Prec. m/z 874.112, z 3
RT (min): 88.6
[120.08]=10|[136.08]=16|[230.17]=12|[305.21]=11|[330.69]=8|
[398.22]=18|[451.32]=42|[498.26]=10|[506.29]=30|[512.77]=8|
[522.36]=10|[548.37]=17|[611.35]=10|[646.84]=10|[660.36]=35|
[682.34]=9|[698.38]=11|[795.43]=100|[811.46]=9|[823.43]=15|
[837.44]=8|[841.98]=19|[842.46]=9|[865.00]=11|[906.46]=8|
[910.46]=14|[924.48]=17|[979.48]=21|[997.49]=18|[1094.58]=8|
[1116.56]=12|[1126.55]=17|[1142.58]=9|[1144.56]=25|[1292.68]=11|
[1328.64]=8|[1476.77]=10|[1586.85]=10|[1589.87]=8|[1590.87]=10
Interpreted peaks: 795.43 y4, 451.32 y1, 660.36 b4, 506.29 b2, 1144.56 b8, 979.48 b7-H2O, 398.22 y4++, 997.49 b7, 924.48 y5, 1126.55 b8-H2O, 136.08 imm(Y), 823.43 b5, 910.46 b6, 1116.56 a8, 305.21 tag ion, 698.38 y3, 1292.68 y9, 498.26 int(PTGLE), 611.35 y2, 120.08 imm(F), 646.84 y9++, 1476.77 y11, 1328.64 b10, 906.46 y5-H2O, 1094.58 y7
Leading candidate: [+304.2071]-SNPGYSSFPSPTGLEPSC[+57.0215]K[+304.2071], 99%
Modified residues: a TMTpro tag on the N-terminus, carbamidomethylation on C18 and a TMTpro tag on K19
Formula: C103[13C]14H180N24[15N]4O37S
Bonds covered: 13 of 18
Source protein: E3 ubiquitin-protein ligase rififylin (RFFL, Q8WZ73)
Organism: Homo sapiens
Neutral mass: 2619.314 Da
Termini: one end was not made by the enzyme

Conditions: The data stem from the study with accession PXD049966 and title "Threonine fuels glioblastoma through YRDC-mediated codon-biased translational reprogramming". Organism(s): Homo sapiens. Enzyme: trypsin. Acquisition: HCD on Orbitrap Fusion Lumos.